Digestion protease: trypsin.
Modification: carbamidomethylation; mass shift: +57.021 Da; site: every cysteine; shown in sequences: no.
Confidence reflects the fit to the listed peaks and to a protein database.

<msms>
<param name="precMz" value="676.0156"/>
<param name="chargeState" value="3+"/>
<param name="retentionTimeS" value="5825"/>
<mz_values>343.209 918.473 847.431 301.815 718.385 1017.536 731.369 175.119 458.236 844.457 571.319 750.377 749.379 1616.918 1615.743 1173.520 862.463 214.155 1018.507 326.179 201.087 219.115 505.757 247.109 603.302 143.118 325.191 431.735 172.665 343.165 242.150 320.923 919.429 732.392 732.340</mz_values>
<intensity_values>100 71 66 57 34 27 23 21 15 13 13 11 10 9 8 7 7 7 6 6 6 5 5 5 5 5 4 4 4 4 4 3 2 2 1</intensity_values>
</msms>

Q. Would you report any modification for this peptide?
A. Reportable modification: yes; oxidation on M9.

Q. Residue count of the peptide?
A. 18 residues.

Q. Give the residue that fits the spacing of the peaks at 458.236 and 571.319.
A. The peaks are 113.083 apart, matching leucine or isoleucine (L/I) with residue mass 113.084.

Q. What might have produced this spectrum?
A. QLTYTAAIM[Oxidation]VAEFLDPAR (99%)

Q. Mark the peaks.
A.
* 175.119 = y1
* 343.209 = y3
* 458.236 = y4
* 571.319 = y5
* 718.385 = y6
* 847.431 = y7
* 918.473 = y8
* 1017.536 = y9
* 242.150 = b2
* 749.379 = b7
* 862.463 = b8
* 326.179 = y3-NH3
* 325.191 = b3-H2O
* 731.369 = b7-H2O
* 844.457 = b8-H2O
* 214.155 = a2
* 201.087 = internal AE
* 219.115 = internal M[Oxidation]V-CO
* 247.109 = internal M[Oxidation]V